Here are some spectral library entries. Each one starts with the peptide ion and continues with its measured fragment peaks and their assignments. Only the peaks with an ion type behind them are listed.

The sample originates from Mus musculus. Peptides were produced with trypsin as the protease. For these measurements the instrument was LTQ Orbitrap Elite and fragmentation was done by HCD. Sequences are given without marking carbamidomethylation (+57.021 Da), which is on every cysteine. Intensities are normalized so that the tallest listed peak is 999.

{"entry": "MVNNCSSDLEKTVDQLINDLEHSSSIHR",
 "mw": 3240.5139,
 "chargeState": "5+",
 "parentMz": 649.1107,
 "ms2": [[175.119,152,"y1"],[201.123,77,"int. TV"],[203.121,309,"a2"],[229.093,55,"int. NN"],[230.077,71,"int. ND"],[231.116,118,"b2"],[244.093,71,"int. DQ"],[312.178,76,"y2"],[343.161,150,"int. VDQ"],[345.159,63,"b3"],[412.212,178,"y7++"],[459.202,72,"b4"],[469.904,63,"y12+++"],[476.733,60,"y8++"],[512.293,46,"y4"],[533.276,151,"y9++"],[590.789,248,"y10++"],[599.325,103,"y5"],[619.233,88,"b5"],[638.804,84,"y11-H2O++"],[639.299,215,"y11-NH3++"],[681.297,65,"b12-H2O++"],[686.359,298,"y6"],[690.302,75,"b12++"],[695.348,61,"y12-H2O++"],[695.844,68,"y12-NH3++"],[698.029,54,"y18+++"],[704.352,999,"y12++"],[730.830,57,"b13-H2O++"],[741.045,68,"y19+++"],[760.893,226,"y13++"],[778.742,54,"y20+++"],[797.353,128,"b14++"],[816.413,93,"y14-NH3++"],[817.082,83,"y21+++"],[823.416,254,"y7"],[846.094,77,"y22+++"],[852.375,64,"b15-H2O++"],[861.376,152,"b15++"],[875.103,72,"y23+++"],[882.438,72,"y15++"],[908.324,84,"b8"],[917.926,54,"b16++"],[952.458,162,"y8"],[982.488,51,"y17++"],[1150.449,48,"b10"]]}
How sure: confident

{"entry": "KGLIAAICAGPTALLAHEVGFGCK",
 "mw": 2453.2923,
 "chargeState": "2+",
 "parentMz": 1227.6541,
 "ms2": [[129.102,206,"y1-H2O"],[256.165,131,"int. IAA"],[284.195,112,"int. GLI"],[299.208,262,"b3"],[364.163,153,"y3"],[384.296,392,"a4"],[412.291,520,"b4"],[455.334,270,"a5"],[483.329,392,"b5"],[511.232,202,"y4"],[526.369,281,"a6"],[554.365,916,"b6"],[568.255,921,"y5"],[639.454,263,"a7"],[667.322,606,"y6"],[667.449,822,"b7"],[796.367,448,"y7"],[827.474,277,"b8"],[898.516,344,"b9"],[933.423,664,"y8"],[944.040,189,"b19++"],[955.540,324,"b10"],[986.480,121,"y19++"],[1004.459,478,"y9"],[1117.544,249,"y10"],[1154.614,167,"b23++"],[1163.607,211,"y23++"],[1218.634,342,"precursor-H2O++"],[1224.681,172,"b13"],[1230.611,254,"y11"],[1301.655,200,"y12"],[1337.758,181,"b14"],[1450.857,138,"b15"],[1499.765,425,"y14"],[1521.855,235,"b16"],[1538.757,142,"y15-H2O"],[1556.783,922,"y15"],[1627.816,418,"y16"],[1658.934,118,"b17"],[1770.840,207,"y17-NH3"],[1787.863,999,"y17"],[1887.016,204,"b19"],[1900.921,352,"y18"],[1971.955,359,"y19"]]}
How sure: confident